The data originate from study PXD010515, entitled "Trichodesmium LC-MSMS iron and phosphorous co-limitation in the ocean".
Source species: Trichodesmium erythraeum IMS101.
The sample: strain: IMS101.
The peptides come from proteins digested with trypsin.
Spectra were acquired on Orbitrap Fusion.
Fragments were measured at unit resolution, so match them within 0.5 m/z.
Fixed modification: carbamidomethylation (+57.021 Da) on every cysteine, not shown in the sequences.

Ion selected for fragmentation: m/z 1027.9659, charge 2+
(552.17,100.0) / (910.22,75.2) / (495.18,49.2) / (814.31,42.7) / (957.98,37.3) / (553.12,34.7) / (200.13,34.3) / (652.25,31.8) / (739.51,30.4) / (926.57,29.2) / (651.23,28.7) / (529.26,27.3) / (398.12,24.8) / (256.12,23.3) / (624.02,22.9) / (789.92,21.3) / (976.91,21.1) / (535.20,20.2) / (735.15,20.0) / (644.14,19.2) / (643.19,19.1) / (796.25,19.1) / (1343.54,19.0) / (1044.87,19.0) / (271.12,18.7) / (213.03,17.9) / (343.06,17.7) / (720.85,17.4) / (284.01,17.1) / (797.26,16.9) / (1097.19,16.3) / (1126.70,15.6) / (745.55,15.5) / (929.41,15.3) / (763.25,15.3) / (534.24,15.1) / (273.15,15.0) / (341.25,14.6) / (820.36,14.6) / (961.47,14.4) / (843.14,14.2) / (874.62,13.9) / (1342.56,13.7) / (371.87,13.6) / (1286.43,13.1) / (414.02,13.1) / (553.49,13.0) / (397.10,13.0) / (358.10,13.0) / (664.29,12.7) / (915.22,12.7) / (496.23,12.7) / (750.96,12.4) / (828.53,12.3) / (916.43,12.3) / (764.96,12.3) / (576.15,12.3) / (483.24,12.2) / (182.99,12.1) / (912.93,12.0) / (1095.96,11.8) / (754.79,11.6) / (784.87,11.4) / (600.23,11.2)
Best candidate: IAAQVDDGPCVDYVGPGGAGH (prob. 0.99)
Modifications: only the fixed ones | Formula: C87H131N25O31S | Explained intensity: 34% | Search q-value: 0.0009 | Source protein: 6-phosphogluconate dehydrogenase, decarboxylating (Tery_1834, Q114I4) | Residues: 160-180 | Species: Trichodesmium erythraeum | Observed mass: 2053.917 Da | Specificity: one end was not made by the enzyme | Stretches of unproven order: I1-A3, Q4-V5, P9-V11, G20-H21
Labelled peaks: {"552.17": "y7", "495.18": "y6", "814.31": "y9", "553.12": "y7 iso1", "651.23": "y8", "398.12": "y5", "256.12": "b3", "643.19": "y13^2", "796.25": "y9-18", "213.03": "y2", "284.01": "y3", "929.41": "y10", "534.24": "y7-18", "1342.56": "y14", "496.23": "y6 iso1", "483.24": "b5"}